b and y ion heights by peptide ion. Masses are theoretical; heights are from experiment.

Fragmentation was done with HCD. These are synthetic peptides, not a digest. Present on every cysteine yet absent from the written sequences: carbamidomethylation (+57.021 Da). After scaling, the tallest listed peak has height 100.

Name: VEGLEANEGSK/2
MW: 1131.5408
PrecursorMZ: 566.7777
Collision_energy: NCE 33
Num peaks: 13
147.113 35 y1
229.118 54 b2
234.145 14 y2
286.140 33 b3
291.166 12 y3
420.209 6 y4
534.252 43 y5
605.289 32 y6
734.332 42 y7
847.416 10 y8
899.411 8 b9
904.437 100 y9
1033.480 18 y10

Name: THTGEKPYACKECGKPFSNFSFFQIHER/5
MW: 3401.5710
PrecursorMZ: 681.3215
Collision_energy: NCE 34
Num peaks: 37
175.119 25 y1
221.114 8 y3²⁺
239.114 100 b2
277.656 5 y4²⁺
304.162 17 y2
340.162 13 b3
341.685 2 y5²⁺
376.190 2 b7²⁺
397.183 2 b4
415.219 12 y6²⁺
441.220 52 y3
442.219 12 y10³⁺
488.754 5 y7²⁺
493.241 2 b9²⁺
526.226 8 b5
532.270 5 y8²⁺
552.604 3 y13³⁺
554.305 41 y4
573.256 2 b10²⁺
583.268 3 b15³⁺
605.804 4 y9²⁺
637.303 4 b11²⁺
654.321 6 b6
682.363 51 y5
706.341 5 y11²⁺
809.700 3 b21³⁺
828.402 6 y13²⁺
829.432 33 y6
874.398 3 b15²⁺
976.500 17 y7
985.474 2 b9
1063.532 16 y8
1065.497 3 y17²⁺
1210.600 3 y9
1324.643 3 y10
1411.675 3 y11
1655.797 1 y13

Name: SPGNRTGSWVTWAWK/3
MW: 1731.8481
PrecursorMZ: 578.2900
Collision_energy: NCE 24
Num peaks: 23
147.113 16 y1
185.092 14 b2
242.114 3 b3
333.192 5 y2
346.182 7 y5²⁺
379.183 4 b8²⁺
395.716 7 y6²⁺
404.229 6 y3
472.223 23 b9²⁺
488.756 9 y7²⁺
521.757 17 b10²⁺
572.281 100 b11²⁺
590.309 16 y4
670.327 6 b7
691.356 49 y5
746.378 10 y12²⁺
757.359 16 b8
774.889 92 y13²⁺
790.425 25 y6
793.879 4 b14²⁺
823.415 20 y14²⁺
943.438 13 b9
1042.506 5 b10

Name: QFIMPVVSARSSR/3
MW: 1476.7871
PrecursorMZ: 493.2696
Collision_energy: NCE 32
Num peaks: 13
175.119 3 y1
276.134 3 b2
332.180 2 y6²⁺
381.714 3 y7²⁺
389.218 2 b3
431.249 4 y8²⁺
479.775 100 y9²⁺
545.295 44 y10²⁺
601.837 44 y11²⁺
663.353 1 y6
675.372 8 y12²⁺
861.490 1 y8
958.543 3 y9

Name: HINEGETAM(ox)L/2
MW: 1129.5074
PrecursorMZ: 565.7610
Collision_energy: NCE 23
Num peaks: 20
132.102 9 y1
251.150 5 b2
279.137 70 y2
340.654 1 b6²⁺
350.174 11 y3
365.193 2 b3
391.177 8 b7²⁺
426.696 42 b8²⁺
451.222 10 y4
494.236 5 b4
500.214 57 b9²⁺
551.257 3 b5
580.265 1 y5
637.286 1 y6
680.300 27 b6
766.329 1 y7
781.348 23 b7
852.385 100 b8
880.372 1 y8
999.420 31 b9

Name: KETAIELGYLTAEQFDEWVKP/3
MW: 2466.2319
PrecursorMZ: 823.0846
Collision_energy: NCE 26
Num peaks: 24
116.071 44 y1
244.166 100 y2
343.234 6 y3
529.313 12 y4
543.314 15 b5
559.808 5 b10²⁺
610.332 8 b11²⁺
658.356 7 y5
672.356 9 b6
710.372 10 b13²⁺
773.383 9 y6
774.401 7 b14²⁺
785.440 16 b7
842.462 19 b8
905.449 5 b16²⁺
920.451 18 y7
969.970 12 b17²⁺
1005.525 30 b9
1048.510 13 y8
1118.609 20 b10
1177.552 11 y9
1219.657 5 b11
1248.589 7 y10
1349.637 7 y11

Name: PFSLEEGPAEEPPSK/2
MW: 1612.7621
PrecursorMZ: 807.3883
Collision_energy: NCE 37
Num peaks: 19
147.113 16 y1
234.145 5 y2
245.128 22 b2
331.198 23 y3
332.160 27 b3
379.190 1 y7²⁺
428.250 100 y4
445.245 3 b4
557.293 6 y5
574.287 3 b5
686.336 1 y6
760.351 1 b7
854.425 6 y8
911.447 8 y9
928.441 1 b9
1040.490 5 y10
1169.532 3 y11
1282.616 2 y12
1369.648 2 y13

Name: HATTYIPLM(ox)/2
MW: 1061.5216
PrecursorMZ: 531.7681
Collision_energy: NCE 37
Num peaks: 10
166.053 100 y1
209.103 43 b2
279.137 41 y2
310.151 11 b3
376.190 64 y3
411.199 9 b4
489.274 1 y4
574.262 45 b5
687.346 40 b6
784.399 2 b7

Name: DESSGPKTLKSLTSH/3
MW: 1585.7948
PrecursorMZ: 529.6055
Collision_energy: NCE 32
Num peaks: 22
156.077 72 y1
243.109 18 y2
245.077 47 b2
332.109 7 b3
336.687 8 y6²⁺
344.156 14 y3
443.753 4 y8²⁺
457.241 7 y4
507.801 2 y9²⁺
544.273 31 y5
556.327 10 y10²⁺
565.788 2 b11²⁺
584.838 22 y11²⁺
628.354 38 y12²⁺
671.870 100 y13²⁺
672.367 84 y6
716.370 3 b14²⁺
736.391 3 y14²⁺
785.452 4 y7
802.358 5 b8
915.442 6 b9
1014.594 3 y9